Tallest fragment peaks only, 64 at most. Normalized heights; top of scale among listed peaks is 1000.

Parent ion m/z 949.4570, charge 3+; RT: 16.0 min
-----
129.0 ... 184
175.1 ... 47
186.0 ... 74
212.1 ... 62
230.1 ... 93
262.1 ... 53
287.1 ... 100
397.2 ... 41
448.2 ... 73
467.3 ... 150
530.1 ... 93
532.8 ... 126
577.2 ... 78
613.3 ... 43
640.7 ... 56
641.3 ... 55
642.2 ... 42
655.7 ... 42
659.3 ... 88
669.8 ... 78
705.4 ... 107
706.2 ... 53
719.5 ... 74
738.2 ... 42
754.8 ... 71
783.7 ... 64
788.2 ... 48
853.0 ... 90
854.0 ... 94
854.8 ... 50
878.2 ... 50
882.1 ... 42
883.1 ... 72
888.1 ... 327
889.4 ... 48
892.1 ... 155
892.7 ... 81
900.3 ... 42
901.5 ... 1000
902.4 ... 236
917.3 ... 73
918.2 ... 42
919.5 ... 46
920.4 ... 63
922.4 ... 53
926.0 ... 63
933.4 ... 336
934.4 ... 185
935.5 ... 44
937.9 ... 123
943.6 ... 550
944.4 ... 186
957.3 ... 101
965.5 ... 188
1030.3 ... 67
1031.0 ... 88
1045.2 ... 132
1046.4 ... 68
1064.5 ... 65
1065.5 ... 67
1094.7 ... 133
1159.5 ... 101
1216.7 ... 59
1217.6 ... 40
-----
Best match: ANTKDEEEKPPVVETDMPMKESVSR (prob. 0.99)
PTMs: none
Chemical formula: C118H196N32O45S2
Calculated monoisotopic mass: 2845.3474 Da
Matched intensity: 71%
Bond coverage: 17 of 24
Protein match: Integrator complex subunit 4 (IntS4, Q9W3E1)
Precursor neutral mass: 2845.349 Da
Fragment annotation: 175.1 -> y1, 186.0 -> b2, 262.1 -> y2, 287.1 -> b3, 397.2 -> b4-H2O, 448.2 -> y4, 467.3 -> y8²⁺, 530.1 -> b5, 532.8 -> y9²⁺, 577.2 -> y5, 659.3 -> b6, 669.8 -> b12²⁺, 705.4 -> y6 or y12²⁺, 719.5 -> b13²⁺, 754.8 -> y13²⁺, 788.2 -> b7, 853.0 -> y15²⁺, 854.0 -> y22³⁺, 888.1 -> y23³⁺, 889.4 -> a8, 892.1 -> b16²⁺, 900.3 -> b8-NH3, 901.5 -> y16²⁺, 917.3 -> b8, 918.2 -> b8 iso1, 933.4 -> y8, 934.4 -> y8 iso1, 943.6 -> prec-H2O³⁺, 957.3 -> b17²⁺, 965.5 -> y17²⁺, 1030.3 -> y18²⁺, 1045.2 -> b9, 1064.5 -> y9, 1094.7 -> y19²⁺, 1159.5 -> y20²⁺, 1216.7 -> y21²⁺

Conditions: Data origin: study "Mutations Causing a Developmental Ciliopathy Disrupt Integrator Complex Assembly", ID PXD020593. The study covers Drosophila melanogaster and Homo sapiens. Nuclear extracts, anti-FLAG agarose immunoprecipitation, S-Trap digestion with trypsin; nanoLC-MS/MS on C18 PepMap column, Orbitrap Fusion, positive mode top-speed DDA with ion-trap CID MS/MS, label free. The digestion used trypsin. Instrument | Orbitrap Fusion. Fragment masses are of low resolution, good to about 0.5 m/z.